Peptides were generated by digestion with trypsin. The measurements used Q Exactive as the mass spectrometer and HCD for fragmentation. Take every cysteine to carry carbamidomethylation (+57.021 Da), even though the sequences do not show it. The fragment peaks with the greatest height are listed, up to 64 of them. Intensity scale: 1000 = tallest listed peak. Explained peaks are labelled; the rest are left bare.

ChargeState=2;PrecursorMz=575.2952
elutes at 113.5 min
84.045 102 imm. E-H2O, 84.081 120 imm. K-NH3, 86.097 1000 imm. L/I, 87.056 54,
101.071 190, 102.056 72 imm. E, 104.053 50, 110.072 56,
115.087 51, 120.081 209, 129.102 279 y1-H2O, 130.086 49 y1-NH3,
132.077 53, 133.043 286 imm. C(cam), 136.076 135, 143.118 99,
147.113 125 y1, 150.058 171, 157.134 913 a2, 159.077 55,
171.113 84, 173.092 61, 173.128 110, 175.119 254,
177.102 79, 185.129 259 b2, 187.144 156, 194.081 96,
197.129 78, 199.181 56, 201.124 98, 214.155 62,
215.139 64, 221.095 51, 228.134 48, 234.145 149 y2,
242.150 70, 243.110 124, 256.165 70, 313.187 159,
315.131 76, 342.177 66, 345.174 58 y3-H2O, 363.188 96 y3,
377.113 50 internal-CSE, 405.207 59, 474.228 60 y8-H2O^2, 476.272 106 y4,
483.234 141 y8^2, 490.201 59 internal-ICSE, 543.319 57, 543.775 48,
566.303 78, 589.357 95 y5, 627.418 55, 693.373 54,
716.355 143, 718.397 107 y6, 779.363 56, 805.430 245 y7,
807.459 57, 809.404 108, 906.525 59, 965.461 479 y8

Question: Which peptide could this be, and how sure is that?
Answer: AICSELLESK (0.99)

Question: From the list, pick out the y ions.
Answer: y1, y2, y3, y4, y5, y6, y7 and y8.